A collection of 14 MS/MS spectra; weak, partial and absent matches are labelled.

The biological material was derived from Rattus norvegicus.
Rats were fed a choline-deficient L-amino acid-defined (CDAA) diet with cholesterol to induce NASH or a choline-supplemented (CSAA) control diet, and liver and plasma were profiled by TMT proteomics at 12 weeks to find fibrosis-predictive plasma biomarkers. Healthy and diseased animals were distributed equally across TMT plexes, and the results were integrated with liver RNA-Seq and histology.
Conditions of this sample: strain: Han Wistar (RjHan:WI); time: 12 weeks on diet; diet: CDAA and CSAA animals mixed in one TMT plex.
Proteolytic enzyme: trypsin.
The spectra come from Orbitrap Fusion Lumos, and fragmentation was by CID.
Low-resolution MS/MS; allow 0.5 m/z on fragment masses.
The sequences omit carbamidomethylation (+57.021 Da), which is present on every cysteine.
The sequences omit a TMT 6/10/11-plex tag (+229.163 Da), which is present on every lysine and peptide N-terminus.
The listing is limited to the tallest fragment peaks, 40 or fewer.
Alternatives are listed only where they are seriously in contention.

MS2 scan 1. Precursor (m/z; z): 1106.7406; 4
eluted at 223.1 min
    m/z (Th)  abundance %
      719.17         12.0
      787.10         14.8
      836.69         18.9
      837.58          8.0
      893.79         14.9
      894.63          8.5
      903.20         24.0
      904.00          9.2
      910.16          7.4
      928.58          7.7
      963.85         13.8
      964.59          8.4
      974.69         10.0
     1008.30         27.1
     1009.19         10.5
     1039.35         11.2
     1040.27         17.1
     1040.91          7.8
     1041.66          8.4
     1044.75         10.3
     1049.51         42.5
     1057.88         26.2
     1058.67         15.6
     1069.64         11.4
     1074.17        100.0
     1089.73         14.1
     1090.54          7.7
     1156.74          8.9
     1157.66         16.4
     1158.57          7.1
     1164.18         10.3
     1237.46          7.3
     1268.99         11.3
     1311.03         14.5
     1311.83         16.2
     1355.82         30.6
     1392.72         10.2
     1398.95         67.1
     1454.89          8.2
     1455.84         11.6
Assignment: LGLGIDEDDPTVDDTSAAVTEEM(+15.99)PPLEGDDDTSRMEEVD (prob. 0.45) or LGLGIDEDDPTVDDTSAAVTEEMPPLEGDDDTSRM(+15.99)EEVD (prob. 0.15)
The peaks do not settle the modification site.
Peaks accounted for, taking the likeliest candidate: 903.20 (y16 2+) | 1040.91 (y18 2+) | 1157.66 (b9) | 1355.82 (b11) | 1454.89 (b12) | 1057.88 (b19 2+) | 1237.46 (b22 2+) | 1398.95 (b25-H2O 2+) | 1158.57 (b9 isotope)

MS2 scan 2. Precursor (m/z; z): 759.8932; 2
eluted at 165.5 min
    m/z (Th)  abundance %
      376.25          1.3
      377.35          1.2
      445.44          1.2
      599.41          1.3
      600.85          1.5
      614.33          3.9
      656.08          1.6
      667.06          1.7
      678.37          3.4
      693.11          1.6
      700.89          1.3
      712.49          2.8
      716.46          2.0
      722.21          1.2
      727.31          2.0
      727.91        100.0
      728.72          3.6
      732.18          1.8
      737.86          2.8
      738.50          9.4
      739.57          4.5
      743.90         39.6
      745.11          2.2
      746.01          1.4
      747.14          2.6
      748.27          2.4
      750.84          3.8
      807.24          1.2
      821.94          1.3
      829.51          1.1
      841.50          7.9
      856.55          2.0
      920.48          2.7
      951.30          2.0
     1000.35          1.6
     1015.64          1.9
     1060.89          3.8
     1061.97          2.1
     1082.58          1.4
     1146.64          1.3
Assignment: M(+15.99)WDELPEVVR (prob. 0.90)
Mods: oxidation on M1; Formula: C65[13C]4H108N15[15N]O20S
Peaks accounted for: 712.49 (y6) | 841.50 (y7) | 678.37 (b3) | 920.48 (b5) | 750.84 (p-H2O 2+)

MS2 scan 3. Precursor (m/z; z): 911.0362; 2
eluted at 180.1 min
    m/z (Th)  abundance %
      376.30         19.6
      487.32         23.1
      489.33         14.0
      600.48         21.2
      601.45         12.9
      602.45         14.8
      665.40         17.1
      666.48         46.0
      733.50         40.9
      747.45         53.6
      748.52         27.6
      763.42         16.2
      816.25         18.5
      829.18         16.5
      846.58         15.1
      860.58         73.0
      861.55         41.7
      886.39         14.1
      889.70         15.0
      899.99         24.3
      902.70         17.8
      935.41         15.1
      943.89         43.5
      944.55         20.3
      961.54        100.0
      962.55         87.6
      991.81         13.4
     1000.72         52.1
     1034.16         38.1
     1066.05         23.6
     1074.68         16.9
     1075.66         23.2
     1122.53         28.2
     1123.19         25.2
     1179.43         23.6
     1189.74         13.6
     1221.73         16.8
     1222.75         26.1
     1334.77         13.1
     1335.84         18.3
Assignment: TGVIFIPGTAQMK (prob. 0.90)
Mods: only the fixed ones; Formula: C78[13C]8H143N17[15N]2O21S
Peaks accounted for: 376.30 (y1) | 961.54 (y7) | 1074.68 (y8) | 1221.73 (y9) | 1334.77 (y10) | 487.32 (b3) | 600.48 (b4) | 747.45 (b5) | 860.58 (b6) | 489.33 (y2-H2O) | 846.58 (y6-H2O) | 944.55 (y7-NH3) | 602.45 (y9-H2O 2+) | 748.52 (b5 isotope) | 861.55 (b6 isotope)

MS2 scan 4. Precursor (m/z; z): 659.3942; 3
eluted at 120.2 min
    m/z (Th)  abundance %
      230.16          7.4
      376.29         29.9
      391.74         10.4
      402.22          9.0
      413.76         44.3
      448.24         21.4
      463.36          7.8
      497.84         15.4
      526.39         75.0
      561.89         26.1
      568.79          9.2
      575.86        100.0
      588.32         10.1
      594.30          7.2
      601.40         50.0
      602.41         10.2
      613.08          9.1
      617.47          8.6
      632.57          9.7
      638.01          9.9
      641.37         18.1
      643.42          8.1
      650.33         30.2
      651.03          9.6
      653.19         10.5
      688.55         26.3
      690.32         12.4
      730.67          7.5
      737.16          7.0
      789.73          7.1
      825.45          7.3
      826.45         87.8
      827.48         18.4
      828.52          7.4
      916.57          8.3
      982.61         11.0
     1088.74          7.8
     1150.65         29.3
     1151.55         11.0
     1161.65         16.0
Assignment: QSSLHLVGVPQPAGK (prob. 0.99)
Mods: only the fixed ones; Formula: C83[13C]8H152N22[15N]2O24
Peaks accounted for: 376.29 (y1) | 601.40 (y4) | 826.45 (y6) | 413.76 (y6 2+) | 463.36 (y7 2+) | 982.61 (y8) | 391.74 (b5 2+) | 448.24 (b6 2+) | 497.84 (b7 2+) | 526.39 (b8 2+) | 1150.65 (b9) | 575.86 (b9 2+) | 688.55 (b11 2+) | 737.16 (b12 2+) | 602.41 (y4 isotope) | 827.48 (y6 isotope) | 1151.55 (b9 isotope)

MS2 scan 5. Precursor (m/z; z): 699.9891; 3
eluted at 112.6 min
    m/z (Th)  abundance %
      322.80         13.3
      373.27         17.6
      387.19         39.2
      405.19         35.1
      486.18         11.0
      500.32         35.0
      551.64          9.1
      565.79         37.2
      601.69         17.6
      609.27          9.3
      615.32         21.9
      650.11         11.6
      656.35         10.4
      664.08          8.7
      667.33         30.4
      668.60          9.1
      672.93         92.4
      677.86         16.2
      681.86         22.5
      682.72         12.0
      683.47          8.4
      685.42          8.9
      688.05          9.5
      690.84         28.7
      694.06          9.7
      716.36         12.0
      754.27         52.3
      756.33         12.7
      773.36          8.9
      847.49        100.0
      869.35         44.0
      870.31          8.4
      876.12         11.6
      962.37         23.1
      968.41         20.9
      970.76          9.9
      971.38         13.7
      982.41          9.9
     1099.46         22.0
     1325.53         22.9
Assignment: REEEPEMVDSFDTER (prob. 0.99)
Mods: only the fixed ones; Formula: C84[13C]4H137N22[15N]O34S
Peaks accounted for: 405.19 (y3) | 667.33 (y5) | 754.27 (y6) | 869.35 (y7) | 968.41 (y8) | 1099.46 (y9) | 1325.53 (y11) | 322.80 (b3 2+) | 773.36 (b4) | 500.32 (b6 2+) | 565.79 (b7 2+) | 672.93 (b9 2+) | 716.36 (b10 2+) | 847.49 (b12 2+) | 962.37 (b14 2+) | 756.33 (b4-NH3) | 982.41 (b6-NH3) | 387.19 (b4 2+ or y3-H2O) | 694.06 (p-H2O 3+) | 870.31 (y7 isotope)

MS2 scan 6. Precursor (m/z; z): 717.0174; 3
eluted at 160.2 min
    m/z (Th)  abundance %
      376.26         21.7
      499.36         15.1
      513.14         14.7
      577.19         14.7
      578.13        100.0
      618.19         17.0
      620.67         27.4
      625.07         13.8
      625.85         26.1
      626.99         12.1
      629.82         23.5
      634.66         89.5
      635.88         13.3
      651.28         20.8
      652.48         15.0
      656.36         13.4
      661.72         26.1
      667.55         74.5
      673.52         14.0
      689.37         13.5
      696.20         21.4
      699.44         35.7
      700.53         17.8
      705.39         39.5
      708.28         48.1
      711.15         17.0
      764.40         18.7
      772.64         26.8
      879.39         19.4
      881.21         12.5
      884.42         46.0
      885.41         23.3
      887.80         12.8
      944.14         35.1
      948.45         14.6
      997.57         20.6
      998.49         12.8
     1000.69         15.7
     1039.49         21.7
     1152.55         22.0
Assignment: YEEIDCLINDEHTIR (prob. 0.99)
Mods: only the fixed ones; Formula: C89[13C]4H146N23[15N]O32S
Peaks accounted for: 884.42 (y7) | 997.57 (y8) | 499.36 (y8 2+) | 651.28 (b3) | 764.40 (b4) | 879.39 (b5) | 1039.49 (b6) | 1152.55 (b7) | 881.21 (b12 2+) | 711.15 (p-H2O 3+) | 885.41 (y7 isotope) | 998.49 (y8 isotope)

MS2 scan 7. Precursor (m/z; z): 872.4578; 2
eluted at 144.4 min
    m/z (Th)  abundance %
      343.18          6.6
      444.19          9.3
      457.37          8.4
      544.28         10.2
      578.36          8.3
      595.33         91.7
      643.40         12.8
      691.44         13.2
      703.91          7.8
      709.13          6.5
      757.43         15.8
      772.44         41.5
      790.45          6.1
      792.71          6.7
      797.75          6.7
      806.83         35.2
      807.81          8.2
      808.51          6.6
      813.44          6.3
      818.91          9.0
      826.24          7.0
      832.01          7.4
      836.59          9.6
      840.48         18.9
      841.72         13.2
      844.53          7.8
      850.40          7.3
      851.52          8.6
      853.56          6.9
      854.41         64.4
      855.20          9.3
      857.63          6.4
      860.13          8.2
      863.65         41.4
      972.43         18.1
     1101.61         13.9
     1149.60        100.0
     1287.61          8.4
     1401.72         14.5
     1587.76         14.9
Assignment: INSVEVYDGTVYR (prob. 0.99)
Mods: only the fixed ones; Formula: C75[13C]4H123N18[15N]O25
Peaks accounted for: 595.33 (y5) | 972.43 (y8) | 1101.61 (y9) | 1287.61 (y11) | 1401.72 (y12) | 343.18 (b1) | 457.37 (b2) | 544.28 (b3) | 643.40 (b4) | 772.44 (b5) | 1149.60 (b8) | 578.36 (y5-NH3) | 853.56 (b6-H2O) | 854.41 (b6-NH3) | 863.65 (p-H2O 2+)

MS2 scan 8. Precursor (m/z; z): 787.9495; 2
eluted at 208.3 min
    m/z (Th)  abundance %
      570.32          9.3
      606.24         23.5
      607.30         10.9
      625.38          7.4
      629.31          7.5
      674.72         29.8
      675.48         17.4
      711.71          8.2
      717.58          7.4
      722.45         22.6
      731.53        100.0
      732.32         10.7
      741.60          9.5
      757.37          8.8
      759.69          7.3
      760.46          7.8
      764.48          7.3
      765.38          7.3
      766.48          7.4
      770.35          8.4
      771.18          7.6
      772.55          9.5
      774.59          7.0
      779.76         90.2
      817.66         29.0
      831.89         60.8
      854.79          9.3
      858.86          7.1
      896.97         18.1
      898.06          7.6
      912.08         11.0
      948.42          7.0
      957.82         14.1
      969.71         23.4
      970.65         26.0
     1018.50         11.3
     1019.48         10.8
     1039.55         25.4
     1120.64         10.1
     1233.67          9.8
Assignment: LLTAILDSTERN (prob. 0.90)
Mods: only the fixed ones; Formula: C65[13C]4H120N17[15N]O23
Peaks accounted for: 606.24 (y5) | 1018.50 (y9) | 741.60 (b5) | 854.79 (b6) | 969.71 (b7) | 607.30 (y5 isotope)

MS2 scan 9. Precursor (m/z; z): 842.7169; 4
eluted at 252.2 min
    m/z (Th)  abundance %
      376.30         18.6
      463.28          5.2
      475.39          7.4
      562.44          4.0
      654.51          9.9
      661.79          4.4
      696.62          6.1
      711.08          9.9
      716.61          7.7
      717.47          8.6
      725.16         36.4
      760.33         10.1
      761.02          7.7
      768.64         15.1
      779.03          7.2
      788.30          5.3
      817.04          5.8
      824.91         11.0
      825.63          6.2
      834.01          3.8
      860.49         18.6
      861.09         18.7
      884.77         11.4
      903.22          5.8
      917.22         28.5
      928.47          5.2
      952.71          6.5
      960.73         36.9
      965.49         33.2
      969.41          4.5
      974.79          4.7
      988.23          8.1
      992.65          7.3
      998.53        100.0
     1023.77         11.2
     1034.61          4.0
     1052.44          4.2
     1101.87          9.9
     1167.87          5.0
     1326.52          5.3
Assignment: GPGTSFEFALAIVEALSGKDMANQVK (prob. 0.99)
Mods: only the fixed ones; Formula: C143[13C]12H250N33[15N]3O44S
Peaks accounted for: 376.30 (y1) | 475.39 (y2) | 717.47 (y4) | 696.62 (y8 2+) | 725.16 (y9 2+) | 768.64 (y10 2+) | 974.79 (y14 2+) | 1052.44 (b8) | 654.51 (b11 2+) | 711.08 (b12 2+) | 760.33 (b13 2+) | 917.22 (b16 2+) | 960.73 (b17 2+) | 1167.87 (b19 2+) | 1326.52 (b22 2+) | 824.91 (b14 2+ or y11 2+) | 860.49 (b15 2+ or y12 2+) | 965.49 (y14-H2O 2+ or b24 3+)

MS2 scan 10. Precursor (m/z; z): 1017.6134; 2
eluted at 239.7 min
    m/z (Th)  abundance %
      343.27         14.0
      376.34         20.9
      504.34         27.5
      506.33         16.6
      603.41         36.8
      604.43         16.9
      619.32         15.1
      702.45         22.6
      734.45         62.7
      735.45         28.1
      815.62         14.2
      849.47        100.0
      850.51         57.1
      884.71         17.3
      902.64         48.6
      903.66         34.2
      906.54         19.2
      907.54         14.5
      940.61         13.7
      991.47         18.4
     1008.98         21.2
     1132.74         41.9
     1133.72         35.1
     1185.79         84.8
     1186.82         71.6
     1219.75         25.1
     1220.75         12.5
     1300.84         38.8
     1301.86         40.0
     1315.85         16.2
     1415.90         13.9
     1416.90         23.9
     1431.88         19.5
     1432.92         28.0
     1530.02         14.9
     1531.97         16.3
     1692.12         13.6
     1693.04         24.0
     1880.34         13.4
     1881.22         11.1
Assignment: IYIDDGLISLVVQK (prob. 0.99)
Mods: only the fixed ones; Formula: C89[13C]8H162N18[15N]2O26
Peaks accounted for: 376.34 (y1) | 504.34 (y2) | 603.41 (y3) | 702.45 (y4) | 815.62 (y5) | 902.64 (y6) | 1185.79 (y9) | 1300.84 (y10) | 1415.90 (y11) | 1692.12 (y13) | 343.27 (b1) | 506.33 (b2) | 619.32 (b3) | 734.45 (b4) | 849.47 (b5) | 906.54 (b6) | 1132.74 (b8) | 1219.75 (b9) | 1431.88 (b11) | 1008.98 (p-H2O 2+) | 604.43 (y3 isotope) | 735.45 (b4 isotope) | 850.51 (b5 isotope) | 903.66 (y6 isotope) | 1133.72 (b8 isotope) | 1186.82 (y9 isotope) | 1220.75 (b9 isotope)

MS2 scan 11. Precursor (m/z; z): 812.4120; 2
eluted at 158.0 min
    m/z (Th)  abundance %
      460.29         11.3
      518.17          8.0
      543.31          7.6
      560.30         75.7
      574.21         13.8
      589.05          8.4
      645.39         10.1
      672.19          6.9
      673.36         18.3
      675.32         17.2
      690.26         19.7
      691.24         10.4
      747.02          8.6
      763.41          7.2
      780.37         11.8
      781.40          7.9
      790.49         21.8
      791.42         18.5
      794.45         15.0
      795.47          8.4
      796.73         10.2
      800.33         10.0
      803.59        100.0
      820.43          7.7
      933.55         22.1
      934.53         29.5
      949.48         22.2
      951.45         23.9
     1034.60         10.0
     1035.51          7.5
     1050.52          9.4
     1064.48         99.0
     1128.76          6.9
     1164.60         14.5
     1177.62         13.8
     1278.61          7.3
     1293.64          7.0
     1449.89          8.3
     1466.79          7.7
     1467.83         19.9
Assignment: TENVFEDLTGNR (prob. 0.99)
Mods: only the fixed ones; Formula: C66[13C]4H111N18[15N]O25
Peaks accounted for: 560.30 (y5) | 675.32 (y6) | 951.45 (y8) | 1050.52 (y9) | 1164.60 (y10) | 1293.64 (y11) | 460.29 (b2) | 574.21 (b3) | 673.36 (b4) | 820.43 (b5) | 949.48 (b6) | 1064.48 (b7) | 1177.62 (b8) | 1278.61 (b9) | 543.31 (y5-NH3) | 645.39 (a4) | 803.59 (p-H2O 2+)

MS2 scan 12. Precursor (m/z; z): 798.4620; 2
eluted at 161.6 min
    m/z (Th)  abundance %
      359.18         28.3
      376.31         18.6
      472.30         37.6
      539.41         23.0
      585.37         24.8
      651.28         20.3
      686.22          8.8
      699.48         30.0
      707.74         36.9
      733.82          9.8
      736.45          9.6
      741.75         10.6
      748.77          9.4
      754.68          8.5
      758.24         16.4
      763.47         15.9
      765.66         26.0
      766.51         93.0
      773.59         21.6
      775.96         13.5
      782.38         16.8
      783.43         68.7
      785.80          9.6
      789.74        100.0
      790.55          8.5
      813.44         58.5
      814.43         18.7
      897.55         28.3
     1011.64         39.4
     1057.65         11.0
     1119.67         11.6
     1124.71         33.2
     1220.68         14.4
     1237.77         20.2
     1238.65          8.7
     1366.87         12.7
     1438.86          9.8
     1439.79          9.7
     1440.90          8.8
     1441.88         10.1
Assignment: EIINNPFYK (prob. 0.99)
Mods: only the fixed ones; Formula: C70[13C]8H120N14[15N]2O19
Peaks accounted for: 376.31 (y1) | 539.41 (y2) | 783.43 (y4) | 897.55 (y5) | 1011.64 (y6) | 1124.71 (y7) | 1237.77 (y8) | 359.18 (b1) | 472.30 (b2) | 585.37 (b3) | 699.48 (b4) | 813.44 (b5) | 1057.65 (b7) | 1220.68 (b8) | 789.74 (p-H2O 2+) | 814.43 (b5 isotope) | 1238.65 (y8 isotope)

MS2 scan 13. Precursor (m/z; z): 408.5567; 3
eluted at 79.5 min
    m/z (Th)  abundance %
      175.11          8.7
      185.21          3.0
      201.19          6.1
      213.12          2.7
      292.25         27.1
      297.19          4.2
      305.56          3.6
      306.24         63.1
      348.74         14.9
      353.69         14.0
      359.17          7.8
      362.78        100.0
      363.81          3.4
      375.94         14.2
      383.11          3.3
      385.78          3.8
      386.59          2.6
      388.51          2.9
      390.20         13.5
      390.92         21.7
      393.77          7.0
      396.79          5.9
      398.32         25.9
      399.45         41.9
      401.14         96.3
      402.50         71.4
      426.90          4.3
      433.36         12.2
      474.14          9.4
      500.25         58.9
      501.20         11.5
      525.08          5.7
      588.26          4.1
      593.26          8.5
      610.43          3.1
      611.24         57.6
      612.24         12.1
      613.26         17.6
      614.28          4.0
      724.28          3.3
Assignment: EDHLVPER (prob. 0.99)
Mods: only the fixed ones; Formula: C50[13C]4H87N14[15N]O17
Peaks accounted for: 175.11 (y1) | 401.14 (y3) | 201.19 (y3 2+) | 500.25 (y4) | 613.26 (y5) | 375.94 (y6 2+) | 433.36 (y7 2+) | 359.17 (b1) | 474.14 (b2) | 611.24 (b3) | 306.24 (b3 2+) | 724.28 (b4) | 362.78 (b4 2+) | 383.11 (y3-H2O) | 593.26 (b3-H2O) | 353.69 (b4-H2O 2+) | 402.50 (p-H2O 3+) | 501.20 (y4 isotope) | 612.24 (b3 isotope) | 614.28 (y5 isotope)

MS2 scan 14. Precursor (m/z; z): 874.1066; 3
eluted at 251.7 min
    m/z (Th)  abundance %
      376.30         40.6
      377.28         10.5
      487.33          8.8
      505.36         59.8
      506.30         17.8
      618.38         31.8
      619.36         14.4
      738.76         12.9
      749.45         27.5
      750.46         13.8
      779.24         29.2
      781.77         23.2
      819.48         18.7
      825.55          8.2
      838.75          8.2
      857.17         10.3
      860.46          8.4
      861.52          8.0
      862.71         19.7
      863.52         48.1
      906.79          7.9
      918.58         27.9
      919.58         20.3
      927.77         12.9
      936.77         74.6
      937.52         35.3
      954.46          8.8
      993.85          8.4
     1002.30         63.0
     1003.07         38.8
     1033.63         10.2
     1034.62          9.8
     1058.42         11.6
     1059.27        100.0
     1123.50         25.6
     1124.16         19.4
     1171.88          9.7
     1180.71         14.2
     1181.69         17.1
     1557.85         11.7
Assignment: FLLDTVDFCDTWEMLEK (prob. 0.99)
Mods: only the fixed ones; Formula: C114[13C]8H184N22[15N]2O35S2
Peaks accounted for: 376.30 (y1) | 505.36 (y2) | 618.38 (y3) | 749.45 (y4) | 819.48 (b5) | 918.58 (b6) | 1033.63 (b7) | 1180.71 (b8) | 779.24 (b11 2+) | 936.77 (b13 2+) | 1002.30 (b14 2+) | 1058.42 (b15 2+) | 1123.50 (b16 2+) | 487.33 (y2-H2O) | 860.46 (y5-H2O) | 506.30 (y2 isotope) | 619.36 (y3 isotope) | 750.46 (y4 isotope) | 919.58 (b6 isotope)